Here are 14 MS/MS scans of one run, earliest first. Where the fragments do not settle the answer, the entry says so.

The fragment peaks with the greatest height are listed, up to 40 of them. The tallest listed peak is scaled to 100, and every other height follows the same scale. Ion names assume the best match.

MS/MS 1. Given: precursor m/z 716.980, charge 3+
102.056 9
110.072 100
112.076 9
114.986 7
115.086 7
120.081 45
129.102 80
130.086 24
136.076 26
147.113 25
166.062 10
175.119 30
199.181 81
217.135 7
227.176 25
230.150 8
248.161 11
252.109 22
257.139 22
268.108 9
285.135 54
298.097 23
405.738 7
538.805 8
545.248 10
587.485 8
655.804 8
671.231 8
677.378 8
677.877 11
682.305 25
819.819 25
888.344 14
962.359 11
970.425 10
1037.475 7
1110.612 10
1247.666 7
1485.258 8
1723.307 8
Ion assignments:
147.113  y1 +K
248.161  y2 +T
545.248  y4 +C(+57.02)H
682.305  y5 +H
970.425  y7 +C(+57.02)K
819.819  y12++
888.344  y13++ +H
227.176  b2 +LI
129.102  y1-H2O
130.086  y1-NH3
230.150  y2-H2O
199.181  a2
252.109  int. HN
257.139  int. FH-CO
285.135  int. FH
298.097  int. HC(+57.02)
110.072  Imm-H
120.081  Imm-F
Peptide call: LIFHNSC(+57.02)FC(+57.02)C(+57.02)KHC(+57.02)HTK
Estimated confidence: secure
Modified residues: carbamidomethylation on C7, carbamidomethylation on C9, carbamidomethylation on C10 and carbamidomethylation on C13 | Theoretical neutral mass: 2147.9274 Da | Protein: LIM domain-containing protein 2 (LIMD2, Q9BT23) | Protein positions: 58-73 | Taxon: Homo sapiens

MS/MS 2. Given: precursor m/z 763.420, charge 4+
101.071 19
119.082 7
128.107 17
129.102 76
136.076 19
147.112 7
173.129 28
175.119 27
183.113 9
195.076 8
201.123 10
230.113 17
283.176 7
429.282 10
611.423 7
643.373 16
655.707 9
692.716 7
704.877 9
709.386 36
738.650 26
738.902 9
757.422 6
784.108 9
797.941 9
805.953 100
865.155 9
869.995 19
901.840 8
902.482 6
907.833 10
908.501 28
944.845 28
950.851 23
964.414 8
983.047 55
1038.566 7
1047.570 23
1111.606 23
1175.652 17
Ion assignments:
175.119  y1 +R
611.423  y5
643.373  y10++
757.422  y12++ +ID
805.953  y13++ +P
869.995  y14++ +K
983.047  y16++ +PE
655.707  y16+++
1047.570  y17++ +E
1111.606  y18++ +K
1175.652  y19++ +K
784.108  y19+++
907.833  y22+++ +EEI
950.851  y23+++ +Q(+0.98)
738.650  y24++++ +T
201.123  b2 +VT
1038.566  y17-H2O++
183.113  b2-H2O
173.129  a2
738.902  y24++++ 13C
Peptide call: VTQ(+0.98)EEIKKEPEKPIDREKTC(+57.02)PLLLR
Estimated confidence: favoured
Next best: VTQEEIKKEPEKPIDREKTC(+57.02)PLLLR via the M+1 peak - outside chance
Protein: Histone deacetylase complex subunit SAP18 (SAP18, O00422) | Protein positions: 7-31 | Taxon: Homo sapiens

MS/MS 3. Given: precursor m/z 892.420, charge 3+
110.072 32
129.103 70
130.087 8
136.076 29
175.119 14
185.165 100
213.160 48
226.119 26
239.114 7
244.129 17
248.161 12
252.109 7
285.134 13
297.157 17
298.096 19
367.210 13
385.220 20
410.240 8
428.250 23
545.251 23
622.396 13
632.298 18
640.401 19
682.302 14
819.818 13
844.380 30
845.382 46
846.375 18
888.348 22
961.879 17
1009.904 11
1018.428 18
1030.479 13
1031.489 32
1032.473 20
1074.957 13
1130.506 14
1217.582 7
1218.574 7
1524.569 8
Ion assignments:
248.161  y2 +TK
385.220  y3 +H
545.251  y4 +C(+57.02)
682.302  y5 +H
1524.569  y11
819.818  y12++ +N
888.348  y13++ +H
961.879  y14++ +F
1018.428  y15++ +I
1074.957  y16++ +L
213.160  b2 +LV
640.401  b6
129.103  y1-H2O
130.087  y1-NH3
367.210  y3-H2O
1009.904  y15-NH3++
1130.506  y17-NH3++
622.396  b6-H2O
185.165  a2
239.114  int. HT
244.129  int. DK
252.109  int. HN
285.134  int. FH
298.096  int. HC(+57.02)
428.250  int. ADKL
110.072  Imm-H
Peptide call: LVADKLIFHNSC(+57.02)FC(+57.02)C(+57.02)KHC(+57.02)HTK
Estimated confidence: secure
Modified residues: carbamidomethylation on C12, carbamidomethylation on C14, carbamidomethylation on C15 and carbamidomethylation on C18 | Theoretical neutral mass: 2674.2389 Da | Protein: LIM domain-containing protein 2 (LIMD2, Q9BT23) | Protein positions: 53-73 | Taxon: Homo sapiens

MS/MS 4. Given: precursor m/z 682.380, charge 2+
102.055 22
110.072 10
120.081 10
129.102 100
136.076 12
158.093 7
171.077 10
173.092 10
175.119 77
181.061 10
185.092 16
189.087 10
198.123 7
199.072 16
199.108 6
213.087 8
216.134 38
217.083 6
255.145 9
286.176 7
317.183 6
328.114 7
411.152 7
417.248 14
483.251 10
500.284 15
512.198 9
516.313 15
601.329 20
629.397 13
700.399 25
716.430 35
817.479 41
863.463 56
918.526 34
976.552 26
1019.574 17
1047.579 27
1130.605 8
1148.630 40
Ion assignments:
175.119  y1 +R
500.284  y4 +PLD
601.329  y5 +T
700.399  y6 +V
863.463  y7 +Y
976.552  y8 +L
1047.579  y9 +A
1148.630  y10 +T
216.134  b2 +SK
317.183  b3 +T
158.093  y1-NH3
483.251  y4-NH3
198.123  b2-H2O
199.108  b2-NH3
173.092  int. TA
286.176  int. TAL
136.076  Imm-Y
Peptide call: SKTALYVTPLDR
Estimated confidence: secure
Modified residues: none | Theoretical neutral mass: 1362.7507 Da | Protein: CGG triplet repeat-binding protein 1 (CGGBP1, Q9UFW8) | Protein positions: 15-26 | Taxon: Homo sapiens

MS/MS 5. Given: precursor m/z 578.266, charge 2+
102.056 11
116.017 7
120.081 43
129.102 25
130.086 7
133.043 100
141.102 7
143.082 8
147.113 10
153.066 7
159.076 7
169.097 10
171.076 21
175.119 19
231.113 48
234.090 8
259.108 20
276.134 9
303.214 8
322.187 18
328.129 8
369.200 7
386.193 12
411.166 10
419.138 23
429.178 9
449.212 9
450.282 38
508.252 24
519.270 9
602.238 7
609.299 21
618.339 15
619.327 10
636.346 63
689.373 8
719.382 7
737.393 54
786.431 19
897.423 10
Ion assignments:
147.113  y1 +K
303.214  y2 +R
450.282  y3 +F
636.346  y5 +GE
737.393  y6 +T
369.200  y6++
897.423  y7 +C(+57.02)
449.212  y7++
259.108  b2 +(-17.03)-QF
419.138  b3 +C(+57.02)
129.102  y1-H2O
130.086  y1-NH3
618.339  y5-H2O
719.382  y6-H2O
231.113  a2
159.076  int. TG
102.056  Imm-E
120.081  Imm-F
133.043  Imm-C(cam)
Peptide call: (-17.03)-QFC(+57.02)TGEFRK
Estimated confidence: secure
Modified residues: cyclisation to pyroglutamate on the N-terminus and carbamidomethylation on C3 | Theoretical neutral mass: 1154.5179 Da | Protein: Peptidyl-prolyl cis-trans isomerase H (PPIH, O43447) | Protein positions: 45-53 | Taxon: Homo sapiens

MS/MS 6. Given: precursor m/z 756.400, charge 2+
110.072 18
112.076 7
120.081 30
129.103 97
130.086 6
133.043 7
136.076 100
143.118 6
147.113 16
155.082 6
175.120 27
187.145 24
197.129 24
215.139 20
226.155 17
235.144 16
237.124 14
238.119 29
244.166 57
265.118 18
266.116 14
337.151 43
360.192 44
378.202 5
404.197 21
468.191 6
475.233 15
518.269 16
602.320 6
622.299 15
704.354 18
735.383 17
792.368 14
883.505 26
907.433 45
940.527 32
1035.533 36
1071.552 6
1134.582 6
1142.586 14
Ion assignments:
147.113  y1 +K
244.166  y2 +P
404.197  y3 +C(+57.02)
475.233  y4 +A
622.299  y5 +F
735.383  y6 +L
907.433  y8 +GD
1035.533  y9 +K
518.269  y9++
1134.582  y10 +V
215.139  b2 +IT
378.202  b3 +Y
129.103  y1-H2O
130.086  y1-NH3
226.155  y2-H2O
197.129  b2-H2O
360.192  b3-H2O
187.145  a2
237.124  int. TY-CO
265.118  int. TY
120.081  Imm-F
133.043  Imm-C(cam)
136.076  Imm-Y
Peptide call: ITYVKGDLFAC(+57.02)PK
Estimated confidence: secure
Modified residues: carbamidomethylation on C11 | Theoretical neutral mass: 1510.7854 Da | Protein: ADP-ribose glycohydrolase OARD1 (OARD1, Q9Y530) | Protein positions: 14-26 | Taxon: Homo sapiens

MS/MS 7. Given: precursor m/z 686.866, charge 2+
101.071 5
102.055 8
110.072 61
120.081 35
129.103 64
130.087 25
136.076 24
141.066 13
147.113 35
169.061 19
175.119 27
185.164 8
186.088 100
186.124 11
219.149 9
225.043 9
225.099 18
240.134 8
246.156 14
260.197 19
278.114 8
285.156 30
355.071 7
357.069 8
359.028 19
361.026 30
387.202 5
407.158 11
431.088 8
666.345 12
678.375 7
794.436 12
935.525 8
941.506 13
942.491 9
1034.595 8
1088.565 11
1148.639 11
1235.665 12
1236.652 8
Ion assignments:
147.113  y1 +K
260.197  y2 +I
666.345  y5 +NYE
794.436  y6 +K
941.506  y7 +F
1088.565  y8 +F
186.088  b2 +AN
285.156  b3 +V
129.103  y1-H2O
130.087  y1-NH3
169.061  b2-NH3
278.114  int. NY
407.158  int. NYE
102.055  Imm-E
120.081  Imm-F
136.076  Imm-Y
Peptide call: ANVFFKNYEIK
Estimated confidence: secure
Modified residues: none | Theoretical neutral mass: 1371.7187 Da | Protein: Actin-related protein 2/3 complex subunit 3 (ARPC3, O15145) | Protein positions: 51-61 | Taxon: Homo sapiens

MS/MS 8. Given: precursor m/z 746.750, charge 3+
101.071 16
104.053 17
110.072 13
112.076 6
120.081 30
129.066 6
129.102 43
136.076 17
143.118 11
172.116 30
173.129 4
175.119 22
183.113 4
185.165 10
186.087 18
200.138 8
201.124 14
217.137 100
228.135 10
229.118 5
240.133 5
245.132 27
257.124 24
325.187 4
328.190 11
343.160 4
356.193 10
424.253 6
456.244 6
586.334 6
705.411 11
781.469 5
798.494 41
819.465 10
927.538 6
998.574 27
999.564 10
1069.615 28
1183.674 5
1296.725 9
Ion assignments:
798.494  y7
927.538  y8 +E
998.574  y9 +A
1069.615  y10 +A
1296.725  y12 +NL
705.411  y13++ +I
819.465  y15++ +LD
245.132  b2 +MI
129.102  y1-H2O
781.469  y7-NH3
217.137  a2
129.066  int. AG
186.087  int. GQ
200.138  int. QV-CO
201.124  int. LD-CO
228.135  int. QV
229.118  int. LD
257.124  int. AGQ
343.160  int. DIN
356.193  int. AGQV
456.244  int. QVLD
101.071  Imm-Q
104.053  Imm-M
Peptide call: MIAGQVLDINLAAEPKVNRGK via the M+1 peak
Estimated confidence: favoured
Next best: MIAGQ(+0.98)VLDINLAAEPKVNRGK - outside chance
Protein: Heterogeneous nuclear ribonucleoproteins C1/C2 (HNRNPC, P07910) | Protein positions: 74-94 | Taxon: Homo sapiens

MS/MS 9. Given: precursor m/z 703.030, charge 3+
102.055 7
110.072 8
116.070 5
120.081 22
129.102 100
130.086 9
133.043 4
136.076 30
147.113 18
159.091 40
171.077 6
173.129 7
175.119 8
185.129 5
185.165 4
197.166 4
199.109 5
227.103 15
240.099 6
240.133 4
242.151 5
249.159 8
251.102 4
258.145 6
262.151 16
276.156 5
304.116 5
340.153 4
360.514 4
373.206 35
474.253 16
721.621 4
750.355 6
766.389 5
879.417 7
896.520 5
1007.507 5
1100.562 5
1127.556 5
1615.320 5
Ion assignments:
147.113  y1 +K
276.156  y2 +E
373.206  y3 +P
474.253  y4 +T
750.355  y6 +FE
879.417  y7 +E
1007.507  y8 +K
129.102  y1-H2O
130.086  y1-NH3
258.145  y2-H2O
102.055  Imm-E
120.081  Imm-F
159.091  Imm-W
Peptide call: KLQEVDSLWKEFETPEK via the M+1 peak
Estimated confidence: probable
Modified residues: none | Theoretical neutral mass: 2105.0681 Da | Protein: Nucleolar protein 58 (NOP58, Q9Y2X3) | Protein positions: 21-37 | Taxon: Homo sapiens

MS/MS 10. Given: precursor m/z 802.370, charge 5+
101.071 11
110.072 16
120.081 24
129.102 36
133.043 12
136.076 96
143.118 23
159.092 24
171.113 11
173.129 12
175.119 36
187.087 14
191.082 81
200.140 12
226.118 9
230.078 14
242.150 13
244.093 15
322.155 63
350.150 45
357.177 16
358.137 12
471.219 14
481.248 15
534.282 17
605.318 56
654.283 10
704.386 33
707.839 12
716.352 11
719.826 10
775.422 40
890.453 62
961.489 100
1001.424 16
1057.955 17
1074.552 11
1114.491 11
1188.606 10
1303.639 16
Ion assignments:
175.119  y1 +R
534.282  y4 +C(+57.02)AK
605.318  y5 +A
704.386  y6 +V
775.422  y7 +A
890.453  y8 +D
961.489  y9 +A
481.248  y9++
1188.606  y11 +NI
1303.639  y12 +D
716.352  y13++ +Q
350.150  b2 +YW
707.839  y13-NH3++
322.155  a2
143.118  int. AV-CO
171.113  int. AV
200.140  int. AK
226.118  int. PGA
230.078  int. ND
242.150  int. LQ
244.093  int. QD
357.177  int. LQD
358.137  int. QDN
471.219  int. LQDN
101.071  Imm-Q
110.072  Imm-H
133.043  Imm-C(cam)
136.076  Imm-Y
159.092  Imm-W
Peptide call: YWC(+57.02)NDGKTPGAVN(+0.98)AC(+57.02)HLSC(+57.02)SALLQDNIADAVAC(+57.02)AKR
Estimated confidence: uncertain
Next best: YWC(+57.02)N(+0.98)DGKTPGAVNAC(+57.02)HLSC(+57.02)SALLQDNIADAVAC(+57.02)AKR - outside chance

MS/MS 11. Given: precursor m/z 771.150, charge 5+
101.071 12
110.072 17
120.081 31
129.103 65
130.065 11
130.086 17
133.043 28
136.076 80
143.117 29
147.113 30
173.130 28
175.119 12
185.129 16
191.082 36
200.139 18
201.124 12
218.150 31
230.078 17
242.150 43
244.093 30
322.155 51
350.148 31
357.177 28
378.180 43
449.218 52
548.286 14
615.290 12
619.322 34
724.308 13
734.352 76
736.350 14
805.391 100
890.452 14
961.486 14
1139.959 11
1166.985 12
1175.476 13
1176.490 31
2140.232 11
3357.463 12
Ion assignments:
147.113  y1 +K
218.150  y2 +A
378.180  y3 +C(+57.02)
449.218  y4 +A
548.286  y5 +V
619.322  y6 +A
734.352  y7 +D
805.391  y8 +A
350.148  b2 +YW
129.103  y1-H2O
130.086  y1-NH3
200.139  y2-H2O
201.124  y2-NH3
1166.985  b21-NH3++
322.155  a2
185.129  int. AL
230.078  int. ND
242.150  int. LQ
244.093  int. QD
357.177  int. LQD
101.071  Imm-Q
110.072  Imm-H
133.043  Imm-C(cam)
136.076  Imm-Y
Peptide call: YWC(+57.02)NDGKTPGAVNAC(+57.02)HLSC(+57.02)SALLQDN(+0.98)IADAVAC(+57.02)AK
Estimated confidence: outside chance
Next best: YWC(+57.02)NDGKTPGAVNAC(+57.02)HLSC(+57.02)SALLQ(+0.98)DNIADAVAC(+57.02)AK - outside chance; YWC(+57.02)NDGKTPGAVN(+0.98)AC(+57.02)HLSC(+57.02)SALLQDNIADAVAC(+57.02)AK - outside chance; YWC(+57.02)N(+0.98)DGKTPGAVNAC(+57.02)HLSC(+57.02)SALLQDNIADAVAC(+57.02)AK - outside chance
Protein: Lysozyme C (LYZ, P61626) | Protein positions: 81-115 | Taxon: Homo sapiens

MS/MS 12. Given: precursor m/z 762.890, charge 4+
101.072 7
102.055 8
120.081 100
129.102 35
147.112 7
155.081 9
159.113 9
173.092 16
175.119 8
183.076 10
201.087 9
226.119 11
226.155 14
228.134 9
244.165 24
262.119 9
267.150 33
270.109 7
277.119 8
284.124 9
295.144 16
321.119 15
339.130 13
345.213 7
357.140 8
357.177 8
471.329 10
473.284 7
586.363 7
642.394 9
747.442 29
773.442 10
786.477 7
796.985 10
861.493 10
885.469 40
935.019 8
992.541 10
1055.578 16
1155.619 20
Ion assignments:
147.112  y1 +K
244.165  y2 +P
345.213  y3 +T
747.442  y13++
796.985  y14++ +V
861.493  y15++ +E
935.019  y16++ +F
992.541  y17++ +N(+0.98)
201.087  b2 +EA
129.102  y1-H2O
226.155  y2-H2O
183.076  b2-H2O
270.109  b3-H2O
357.140  b4-H2O
102.055  a1
173.092  a2
262.119  int. FN
277.119  int. FE
101.072  Imm-Q
120.081  Imm-F
Peptide call: EASSVSDFNQN(+0.98)FEVPNRIIEIANKTPK
Estimated confidence: uncertain
Next best: EASSVSDFNQNFEVPNRIIEIANKTPK via the M+1 peak - outside chance; EASSVSDFN(+0.98)QNFEVPNRIIEIANKTPK - outside chance
Protein: Myeloid cell nuclear differentiation antigen (MNDA, P41218) | Protein positions: 282-308 | Taxon: Homo sapiens

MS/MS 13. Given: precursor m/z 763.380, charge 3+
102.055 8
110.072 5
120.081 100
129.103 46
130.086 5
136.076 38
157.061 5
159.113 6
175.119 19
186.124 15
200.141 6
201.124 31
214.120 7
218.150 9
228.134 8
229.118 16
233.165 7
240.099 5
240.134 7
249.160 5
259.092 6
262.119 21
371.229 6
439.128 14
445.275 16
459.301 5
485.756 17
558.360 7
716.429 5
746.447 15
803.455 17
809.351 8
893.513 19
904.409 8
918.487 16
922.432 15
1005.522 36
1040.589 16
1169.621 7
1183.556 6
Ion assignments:
218.150  y2 +AK
445.275  y4 +NL
558.360  y5 +L
716.429  y7 +SA
803.455  y8 +S
918.487  y9 +D
1005.522  y10 +S
371.229  b3 +EKI
809.351  b6 +C(+57.02)DY
922.432  b7 +L
1183.556  b9 +FN
129.103  y1-H2O
130.086  y1-NH3
200.141  y2-H2O
201.124  y2-NH3
240.134  b2-H2O
904.409  b7-H2O
102.055  a1
186.124  int. NV-CO
214.120  int. NV
228.134  int. LN
262.119  int. FN
439.128  int. C(+57.02)DY
120.081  Imm-F
136.076  Imm-Y
Peptide call: EKIC(+57.02)DYLFNVSDSSALNLAK via the M+1 peak
Estimated confidence: probable
Modified residues: carbamidomethylation on C4 | Theoretical neutral mass: 2286.1202 Da | Protein: Double-stranded RNA-specific adenosine deaminase (ADAR, P55265) | Protein positions: 301-320 | Taxon: Homo sapiens

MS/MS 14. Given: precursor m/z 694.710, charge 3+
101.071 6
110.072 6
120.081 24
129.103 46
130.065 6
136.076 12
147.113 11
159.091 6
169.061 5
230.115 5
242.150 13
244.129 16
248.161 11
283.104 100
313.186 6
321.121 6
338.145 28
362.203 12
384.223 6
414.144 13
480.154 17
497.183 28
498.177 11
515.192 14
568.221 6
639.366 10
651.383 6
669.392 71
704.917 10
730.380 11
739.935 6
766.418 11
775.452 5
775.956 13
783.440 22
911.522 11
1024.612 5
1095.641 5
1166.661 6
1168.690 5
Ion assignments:
147.113  y1 +K
248.161  y2 +T
362.203  y3 +N
669.392  y6 +PPI
783.440  y7 +N
911.522  y8 +K
1024.612  y9 +L
1095.641  y10 +A
739.935  y14++
775.452  y15++ +A
129.103  y1-H2O
651.383  y6-H2O
766.418  y7-NH3
639.366  y12-NH3++
169.061  b2-NH3
283.104  b3-NH3
414.144  b4-NH3
515.192  b5-NH3
101.071  a1
242.150  int. LQ
244.129  int. TAA
313.186  int. ALQ
384.223  int. AALQ
775.956  y15++ 13C
Peptide call: QGNMTAALQAALKNPPINTK via the M+1 peak
Estimated confidence: probable
Modified residues: none | Theoretical neutral mass: 2080.1099 Da | Protein: Actin-related protein 2/3 complex subunit 5 (ARPC5, O15511) | Protein positions: 48-67 | Taxon: Homo sapiens

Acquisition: Organism of origin: Homo sapiens. Recorded for this sample: material: peripheral blood mononuclear cells; treatment: untreated control; extract: nuclear proteins; method: Q Exactive LC-MS/MS. The peptides come from proteins digested with trypsin. Ion dissociation was performed by HCD.